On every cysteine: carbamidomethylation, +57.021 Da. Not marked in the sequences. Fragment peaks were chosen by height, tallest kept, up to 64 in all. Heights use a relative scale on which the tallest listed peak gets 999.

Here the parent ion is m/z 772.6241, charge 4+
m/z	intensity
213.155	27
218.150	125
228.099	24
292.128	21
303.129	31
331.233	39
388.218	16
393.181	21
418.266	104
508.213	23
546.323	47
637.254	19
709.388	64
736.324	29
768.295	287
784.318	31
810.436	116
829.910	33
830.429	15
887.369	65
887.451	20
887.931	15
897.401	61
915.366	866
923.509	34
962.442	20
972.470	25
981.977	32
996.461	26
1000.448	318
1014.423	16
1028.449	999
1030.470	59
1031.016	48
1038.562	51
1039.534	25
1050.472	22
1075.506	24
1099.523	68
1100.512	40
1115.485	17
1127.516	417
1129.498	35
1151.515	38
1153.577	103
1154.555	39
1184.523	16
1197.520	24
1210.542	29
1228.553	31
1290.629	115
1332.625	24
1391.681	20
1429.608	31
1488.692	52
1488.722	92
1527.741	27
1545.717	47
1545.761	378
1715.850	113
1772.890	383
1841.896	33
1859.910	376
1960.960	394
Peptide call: MSDRYDFIVTSGGIGPTHDDITYQSIAK (0.99)
Monoisotopic mass: 3086.4655 Da
Share of listed intensity explained: 85%
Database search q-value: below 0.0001
Observed mass: 3086.467 Da
Residues whose order the peaks leave open: M1-D6, G13-I14, A27-K28
Peak labels:
m/z 218.150: y2
m/z 292.128: internal-YQ
m/z 303.129: internal-TSGG
m/z 331.233: y3
m/z 418.266: y4
m/z 546.323: y5
m/z 709.388: y6
m/z 768.295: b6
m/z 810.436: y7
m/z 887.369: a7
m/z 915.366: b7
m/z 923.509: y8
m/z 972.470: y19-NH3++
m/z 1000.448: a8
m/z 1028.449: b8
m/z 1099.523: a9
m/z 1127.516: b9
m/z 1153.577: y10
m/z 1210.542: b10-H2O
m/z 1228.553: b10
m/z 1290.629: y11
m/z 1391.681: y12
m/z 1488.722: y13
m/z 1527.741: y14-H2O
m/z 1545.761: y14
m/z 1715.850: y16
m/z 1772.890: y17
m/z 1841.896: y18-H2O
m/z 1859.910: y18
m/z 1960.960: y19

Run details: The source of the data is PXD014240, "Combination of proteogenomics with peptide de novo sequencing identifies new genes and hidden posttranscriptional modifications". Source organism: Sordaria macrospora. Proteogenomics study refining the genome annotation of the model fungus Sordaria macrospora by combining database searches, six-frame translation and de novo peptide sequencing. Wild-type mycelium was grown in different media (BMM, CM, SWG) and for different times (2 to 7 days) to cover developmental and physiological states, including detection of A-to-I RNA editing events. Sample details: strain: R19027 (wild type); genotype: wild type; genome: PRJNA391581; material: mycelium; time: 7 days; medium: BMM liquid medium; method: trypsin digestion, pH 8. Cleaved with trypsin.